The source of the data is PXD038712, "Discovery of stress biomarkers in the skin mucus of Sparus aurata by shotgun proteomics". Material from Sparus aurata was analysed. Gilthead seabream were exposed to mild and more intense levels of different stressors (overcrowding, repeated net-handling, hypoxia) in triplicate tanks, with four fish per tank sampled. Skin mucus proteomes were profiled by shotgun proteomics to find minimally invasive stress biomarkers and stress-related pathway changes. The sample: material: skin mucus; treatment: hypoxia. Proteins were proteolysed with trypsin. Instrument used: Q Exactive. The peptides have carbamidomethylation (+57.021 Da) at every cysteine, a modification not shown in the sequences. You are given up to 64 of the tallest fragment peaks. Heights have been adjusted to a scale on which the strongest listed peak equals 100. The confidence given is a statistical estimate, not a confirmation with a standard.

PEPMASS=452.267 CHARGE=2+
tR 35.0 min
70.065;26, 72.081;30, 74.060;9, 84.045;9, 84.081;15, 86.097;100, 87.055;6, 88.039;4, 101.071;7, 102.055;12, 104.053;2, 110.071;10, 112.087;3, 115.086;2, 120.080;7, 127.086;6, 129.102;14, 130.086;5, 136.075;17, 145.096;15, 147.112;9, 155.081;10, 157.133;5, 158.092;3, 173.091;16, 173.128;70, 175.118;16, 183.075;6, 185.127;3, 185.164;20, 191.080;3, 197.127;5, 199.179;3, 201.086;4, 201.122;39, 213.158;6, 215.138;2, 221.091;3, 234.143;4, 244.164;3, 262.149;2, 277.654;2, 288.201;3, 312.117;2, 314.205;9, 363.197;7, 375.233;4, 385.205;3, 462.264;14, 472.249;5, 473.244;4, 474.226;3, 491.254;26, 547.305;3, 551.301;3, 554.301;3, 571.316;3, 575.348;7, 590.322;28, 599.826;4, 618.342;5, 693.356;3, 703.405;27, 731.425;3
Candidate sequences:
* SLLVQTSR - 99%
Mods: none | Calculated monoisotopic mass: 902.5185 Da | Explained intensity: 60% | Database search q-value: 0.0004 | Protein match: Large ribosomal subunit protein uL3 (RPL3, A0A671X145) | Location: 362-369 | Organism: Sparus aurata | Precursor neutral mass: 902.519 Da | Residues whose order the peaks leave open: S1-L2
Identified fragments: immonium V 72.081, immonium T 74.060, immonium Q-NH3 84.045, immonium L/I 86.097, immonium Q 101.071, immonium R-NH3 112.087, y1-NH3 158.092, a2 173.128, y1 175.118, LV-CO internal 185.164, b2 201.122, LV internal 213.158, y2 262.149, b3 314.205, y3 363.197, y4-H2O 473.244, y4-NH3 474.226, y4 491.254, y5 590.322, y6 703.405